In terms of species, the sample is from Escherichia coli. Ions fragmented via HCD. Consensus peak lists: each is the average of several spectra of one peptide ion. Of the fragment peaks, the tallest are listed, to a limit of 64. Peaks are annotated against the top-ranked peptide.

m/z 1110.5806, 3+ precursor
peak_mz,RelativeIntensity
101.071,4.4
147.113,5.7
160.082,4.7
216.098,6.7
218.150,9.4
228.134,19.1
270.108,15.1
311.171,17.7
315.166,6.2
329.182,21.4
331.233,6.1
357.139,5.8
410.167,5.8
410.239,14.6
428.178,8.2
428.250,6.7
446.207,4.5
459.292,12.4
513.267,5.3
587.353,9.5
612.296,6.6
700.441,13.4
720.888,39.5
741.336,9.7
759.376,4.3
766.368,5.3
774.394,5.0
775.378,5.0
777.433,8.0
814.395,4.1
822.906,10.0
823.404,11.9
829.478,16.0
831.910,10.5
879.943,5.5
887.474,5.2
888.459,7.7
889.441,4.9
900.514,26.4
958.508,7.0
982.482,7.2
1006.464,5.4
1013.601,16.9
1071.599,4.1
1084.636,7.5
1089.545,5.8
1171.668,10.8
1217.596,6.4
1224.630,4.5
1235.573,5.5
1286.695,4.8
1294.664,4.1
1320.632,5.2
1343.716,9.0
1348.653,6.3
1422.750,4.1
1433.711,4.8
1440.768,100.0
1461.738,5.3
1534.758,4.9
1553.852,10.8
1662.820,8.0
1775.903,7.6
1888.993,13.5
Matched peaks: 147.113 y1 +K; 218.150 y2 +A; 331.233 y3 +I; 459.292 y5 +GA; 587.353 y6 +Q; 700.441 y7 +L; 829.478 y8 +E; 900.514 y9 +A; 1013.601 y10 +L; 1084.636 y11 +A; 1171.668 y12 +S; 1286.695 y13 +D; 1343.716 y14 +G; 1440.768 y15 +P; 720.888 y15 2+; 1553.852 y16 +L; 777.433 y16 2+; 228.134 b2 +IN; 329.182 b3 +T; 428.250 b4 +V; 1320.632 b11; 1433.711 b12 +L; 1534.758 b13 +T; 1422.750 y15-H2O; 311.171 b3-H2O; 410.239 b4-H2O; 823.404 b14-H2O 2+; 879.943 b15-H2O 2+; 216.098 int NT; 270.108 int PGD; 315.166 int NTV; 357.139 int PGDS; 428.178 int PGDSA; 446.207 int NTVM; 101.071 immonium Q
Leading candidate: INTVMQMAFFHLTQ(+0.98)ILPGDSALAELQGAIAK
Probability correct: 99%
Modified residues: deamidation on Q14
Molecular formula: C150H241N37O44S2
Bonds covered: 21 of 30
Protein: Probable pyruvate-flavodoxin oxidoreductase (ydbK, P52647)
Position in protein: 558-588
Residues the ladder does not order: I1-N2, M5-H11, Q14-I15, G27-A28